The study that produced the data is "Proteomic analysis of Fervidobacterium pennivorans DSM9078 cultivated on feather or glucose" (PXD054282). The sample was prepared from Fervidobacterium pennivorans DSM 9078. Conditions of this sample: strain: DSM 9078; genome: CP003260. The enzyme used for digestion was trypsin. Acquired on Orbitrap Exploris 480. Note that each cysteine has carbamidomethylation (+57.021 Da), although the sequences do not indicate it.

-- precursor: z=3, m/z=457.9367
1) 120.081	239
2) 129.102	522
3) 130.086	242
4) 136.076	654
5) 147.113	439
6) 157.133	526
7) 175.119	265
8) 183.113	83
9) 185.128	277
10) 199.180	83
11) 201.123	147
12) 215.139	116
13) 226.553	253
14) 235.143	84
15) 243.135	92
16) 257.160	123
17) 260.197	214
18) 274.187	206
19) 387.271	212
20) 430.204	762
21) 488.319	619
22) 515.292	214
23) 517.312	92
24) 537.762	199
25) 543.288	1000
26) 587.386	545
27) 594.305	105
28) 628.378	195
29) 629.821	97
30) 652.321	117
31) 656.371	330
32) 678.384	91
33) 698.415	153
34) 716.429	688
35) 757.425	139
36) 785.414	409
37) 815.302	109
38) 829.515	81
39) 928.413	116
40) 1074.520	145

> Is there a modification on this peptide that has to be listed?
None to report.

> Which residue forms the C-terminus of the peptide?
Arginine, symbol R.

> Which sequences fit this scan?
RGSEIIEVTIVR, probability 99%

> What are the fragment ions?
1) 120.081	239 [?]
2) 129.102	522 [?]
3) 130.086	242 [?]
4) 136.076	654 [?]
5) 147.113	439 [?]
6) 157.133	526 [?]
7) 175.119	265 [y1]
8) 183.113	83 [int. VT-H2O]
9) 185.128	277 [?]
10) 199.180	83 [?]
11) 201.123	147 [int. VT]
12) 215.139	116 [int. TI]
13) 226.553	253 [?]
14) 235.143	84 [?]
15) 243.135	92 [int. EI]
16) 257.160	123 [y2-NH3]
17) 260.197	214 [?]
18) 274.187	206 [y2]
19) 387.271	212 [y3]
20) 430.204	762 [b4]
21) 488.319	619 [y4]
22) 515.292	214 [a5]
23) 517.312	92 [?]
24) 537.762	199 [?]
25) 543.288	1000 [b5]
26) 587.386	545 [y5]
27) 594.305	105 [?]
28) 628.378	195 [a6]
29) 629.821	97 [?]
30) 652.321	117 [?]
31) 656.371	330 [b6]
32) 678.384	91 [?]
33) 698.415	153 [y6-H2O]
34) 716.429	688 [y6]
35) 757.425	139 [a7]
36) 785.414	409 [b7]
37) 815.302	109 [?]
38) 829.515	81 [y7]
39) 928.413	116 [?]
40) 1074.520	145 [?]

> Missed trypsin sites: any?
The peptide has 1, after R1.

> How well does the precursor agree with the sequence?
From the calculated m/z, 457.9367, an error of +0.1 ppm follows.

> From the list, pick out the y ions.
y1, y2, y3, y4, y5, y6 and y7.

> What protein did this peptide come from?
C-terminal processing peptidase (Ferpe_1946, H9UEQ2), residues 170 to 181.